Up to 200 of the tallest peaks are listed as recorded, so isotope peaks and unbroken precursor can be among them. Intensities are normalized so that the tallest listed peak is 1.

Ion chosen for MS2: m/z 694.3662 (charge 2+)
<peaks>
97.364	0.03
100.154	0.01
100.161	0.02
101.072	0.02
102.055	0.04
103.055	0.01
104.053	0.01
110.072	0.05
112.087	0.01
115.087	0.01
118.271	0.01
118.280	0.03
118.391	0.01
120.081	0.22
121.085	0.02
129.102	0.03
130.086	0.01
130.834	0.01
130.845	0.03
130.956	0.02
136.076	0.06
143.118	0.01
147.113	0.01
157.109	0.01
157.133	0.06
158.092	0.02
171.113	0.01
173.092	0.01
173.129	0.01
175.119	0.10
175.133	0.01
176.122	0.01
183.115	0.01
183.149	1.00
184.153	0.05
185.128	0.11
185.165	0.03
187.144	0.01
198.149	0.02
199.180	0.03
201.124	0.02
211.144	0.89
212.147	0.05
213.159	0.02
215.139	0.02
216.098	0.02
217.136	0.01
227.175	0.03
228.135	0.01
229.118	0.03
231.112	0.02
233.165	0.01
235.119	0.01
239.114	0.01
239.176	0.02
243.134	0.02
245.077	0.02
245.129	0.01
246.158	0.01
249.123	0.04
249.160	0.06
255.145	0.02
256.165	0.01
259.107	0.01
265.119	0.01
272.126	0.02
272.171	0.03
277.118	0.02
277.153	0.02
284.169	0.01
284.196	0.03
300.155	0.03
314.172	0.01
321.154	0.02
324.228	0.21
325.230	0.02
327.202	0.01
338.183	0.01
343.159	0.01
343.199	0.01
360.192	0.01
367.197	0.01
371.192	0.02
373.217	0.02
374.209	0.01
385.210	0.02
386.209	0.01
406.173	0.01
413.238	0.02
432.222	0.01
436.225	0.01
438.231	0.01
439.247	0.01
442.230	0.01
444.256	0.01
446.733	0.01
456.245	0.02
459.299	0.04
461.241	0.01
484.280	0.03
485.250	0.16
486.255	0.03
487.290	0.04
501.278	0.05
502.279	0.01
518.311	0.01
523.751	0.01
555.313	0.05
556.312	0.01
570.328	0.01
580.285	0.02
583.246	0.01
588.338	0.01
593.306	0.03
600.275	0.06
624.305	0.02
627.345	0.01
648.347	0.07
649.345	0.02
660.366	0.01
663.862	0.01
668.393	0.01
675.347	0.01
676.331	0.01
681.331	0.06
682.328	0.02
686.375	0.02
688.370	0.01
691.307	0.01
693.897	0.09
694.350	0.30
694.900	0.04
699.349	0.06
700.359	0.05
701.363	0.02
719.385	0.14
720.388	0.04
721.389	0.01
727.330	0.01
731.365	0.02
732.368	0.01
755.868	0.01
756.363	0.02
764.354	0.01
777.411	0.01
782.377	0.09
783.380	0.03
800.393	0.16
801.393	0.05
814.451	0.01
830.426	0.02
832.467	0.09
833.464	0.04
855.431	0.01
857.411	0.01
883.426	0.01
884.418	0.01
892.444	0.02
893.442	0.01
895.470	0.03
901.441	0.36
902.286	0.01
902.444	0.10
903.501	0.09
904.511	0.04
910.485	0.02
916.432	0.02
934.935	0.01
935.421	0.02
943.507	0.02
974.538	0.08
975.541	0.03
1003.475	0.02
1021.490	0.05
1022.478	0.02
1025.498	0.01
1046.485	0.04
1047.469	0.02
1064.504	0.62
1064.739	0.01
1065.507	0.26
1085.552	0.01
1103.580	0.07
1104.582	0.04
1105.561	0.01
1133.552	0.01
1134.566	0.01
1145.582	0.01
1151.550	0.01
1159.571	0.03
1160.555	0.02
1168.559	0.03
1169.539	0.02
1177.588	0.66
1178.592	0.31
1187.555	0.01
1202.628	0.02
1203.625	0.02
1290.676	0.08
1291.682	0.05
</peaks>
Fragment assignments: 175.119 y1, 338.183 y2, 485.250 y3, 600.275 y4, 699.349 y5, 800.393 y6, 901.441 y7, 1064.504 y8, 1177.588 y9, 1290.676 y10, 211.144 b2, 324.228 b3, 487.290 b4, 588.338 b5, 157.109 y1-H2O, 158.092 y1-NH3, 321.154 y2-NH3, 583.246 y4-NH3, 681.331 y5-H2O, 782.377 y6-H2O, 883.426 y7-H2O, 884.418 y7-NH3, 1046.485 y8-H2O, 1047.469 y8-NH3, 523.751 y8-H2O++, 1159.571 y9-H2O, 1160.555 y9-NH3, 570.328 b5-H2O, 183.149 a2, 459.299 a4, 173.129 int. TV-CO, 199.180 int. II-CO, 201.124 int. TV, 227.175 int. II, 249.160 int. IY-CO, 265.119 int. YT, 277.153 int. IY, 112.087 R-NH3 immonium, 120.081 F immonium, 136.076 Y immonium, 121.085 F immonium M+1, 176.122 y1 M+1, 184.153 a2 M+1, 212.147 b2 M+1, 325.230 b3 M+1, 486.255 y3 M+1, 783.380 y6-H2O M+1, 801.393 y6 M+1, 902.444 y7 M+1, 1065.507 y8 M+1, 1178.592 y9 M+1, 1291.682 y10 M+1
ID: PIIYTTVDFYR - 99%
Modifications: none
Mass error: -0.4 ppm
Intensity explained: 65%
Backbone bonds with an ion: 10 of 10
Organism: Paracoccus denitrificans

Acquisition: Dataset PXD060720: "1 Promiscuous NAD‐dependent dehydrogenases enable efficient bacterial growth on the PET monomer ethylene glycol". Origin (species): Paracoccus denitrificans SD1. Sample conditions: material: cells. Proteins were cut into peptides with trypsin. Instrument: Orbitrap Exploris 480, HCD.